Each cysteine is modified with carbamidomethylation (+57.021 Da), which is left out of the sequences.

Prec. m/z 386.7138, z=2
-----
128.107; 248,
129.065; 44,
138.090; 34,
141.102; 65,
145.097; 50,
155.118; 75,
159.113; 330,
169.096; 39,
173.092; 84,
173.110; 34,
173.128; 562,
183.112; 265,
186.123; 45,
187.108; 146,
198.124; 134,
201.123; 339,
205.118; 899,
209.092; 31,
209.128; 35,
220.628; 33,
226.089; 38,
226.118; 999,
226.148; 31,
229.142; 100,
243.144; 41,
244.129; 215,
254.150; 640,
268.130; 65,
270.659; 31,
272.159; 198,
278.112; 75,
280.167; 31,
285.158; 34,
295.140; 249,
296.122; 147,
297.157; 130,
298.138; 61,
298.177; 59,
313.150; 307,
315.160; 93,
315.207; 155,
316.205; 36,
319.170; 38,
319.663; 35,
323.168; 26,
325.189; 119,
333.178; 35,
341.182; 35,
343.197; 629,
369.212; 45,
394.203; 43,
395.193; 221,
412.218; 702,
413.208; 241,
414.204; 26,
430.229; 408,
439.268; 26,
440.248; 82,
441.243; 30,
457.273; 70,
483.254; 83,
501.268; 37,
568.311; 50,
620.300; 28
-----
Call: VTAAPQSV (strong, 95%)
Molecular formula: C33H57N9O12 | Error: +0.5 ppm | Intensity explained: 76% | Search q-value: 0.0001 | Protein: Alpha-2-macroglobulin (A2M, P01023) | Position in protein: 587-594 | Taxon: Homo sapiens | Cleavage: one end was not made by the enzyme | Order taken from the database: V1-T2, S7-V8
Peak annotations: int(AP-CO) 141.10 | int(TA-CO) 145.10 | int(AP) 169.10 | int(TA) 173.09 | a2 173.13 | b2-H2O 183.11 | y2-H2O 187.11 | int(PQ-CO) 198.12 | b2 201.12 | y2 205.12 | int(PQ) 226.12 | int(TAA) 244.13 | b3-H2O 254.15 | b3 272.16 | int(PQS-H2O) 295.14 | int(APQ) 297.16 | int(PQS) 313.15 | b4-H2O 325.19 | y3 333.18 | int(TAAP) 341.18 | b4 343.20 | y4-H2O 412.22 | y4-NH3 413.21 | y4 430.23 | b5 440.25 | y5-H2O 483.25 | y5 501.27 | b6 568.31

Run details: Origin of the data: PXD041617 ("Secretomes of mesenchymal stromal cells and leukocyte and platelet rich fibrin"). Taxon: Homo sapiens. Experimental condition: material: L-PRF conditioned medium; extract: conditioned medium, 3 kDa ultrafiltration. The peptides come from proteins digested with trypsin. The spectra come from LTQ Orbitrap Elite, and fragmentation was by HCD.